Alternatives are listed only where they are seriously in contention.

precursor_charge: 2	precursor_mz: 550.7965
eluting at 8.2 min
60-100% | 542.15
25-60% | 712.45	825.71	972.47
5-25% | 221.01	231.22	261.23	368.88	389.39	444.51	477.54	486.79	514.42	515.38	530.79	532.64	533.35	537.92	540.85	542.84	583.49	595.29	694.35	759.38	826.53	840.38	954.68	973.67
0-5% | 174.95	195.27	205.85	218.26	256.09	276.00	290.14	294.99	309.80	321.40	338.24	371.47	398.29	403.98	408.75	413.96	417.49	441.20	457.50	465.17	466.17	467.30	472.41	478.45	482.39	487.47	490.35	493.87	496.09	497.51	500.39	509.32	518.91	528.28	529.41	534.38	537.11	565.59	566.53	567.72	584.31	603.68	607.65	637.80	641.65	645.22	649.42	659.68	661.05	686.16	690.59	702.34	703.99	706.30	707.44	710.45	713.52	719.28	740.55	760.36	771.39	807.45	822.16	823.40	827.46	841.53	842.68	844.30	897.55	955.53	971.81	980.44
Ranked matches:
#1 KFIEGGAHGGK (99%)
Formula: C49H77N15O14
Mass error: +0.9 ppm
Backbone bonds with an ion: 8 of 10
Precursor neutral mass: 1099.578 Da
Labelled peaks: 261.23 y3+; 371.47 b3-H2O+; 389.39 b3+; 398.29 y4+; 486.79 y10++; 490.35 a4+; 500.39 b4-H2O+; 509.32 y6-NH3+; 542.15 parent-H2O++; 583.49 y7+; 584.31 y7+ 13C; 712.45 y8+; 713.52 y8+ 13C; 825.71 y9+; 826.53 y9+ 13C; 897.55 b9+; 954.68 b10+; 972.47 y10+

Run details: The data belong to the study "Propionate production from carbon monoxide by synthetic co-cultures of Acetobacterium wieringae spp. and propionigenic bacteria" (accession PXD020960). The study's record names Acetobacterium wieringae and Anaerotignum neopropionicum DSM 3847. Experimental condition: strain: Acetobacterium wieringae strain JM + Anaerotignum neopropionicum DSM 3847; material: cell pellet; treatment: carbon monoxide with 20 mM acetate; medium: basal medium with 1 mM formate, 0.1 g/L yeast extract, 20 mM acetate, CO/N2/CO2 (50:30:20) headspace; time: day 4; extract: SDS lysate, in-gel trypsin digest; fraction: gel slice 2. The peptides result from digestion with trypsin. Recorded with CID fragmentation (instrument: LTQ Orbitrap). Fragment tolerance: 0.5 m/z.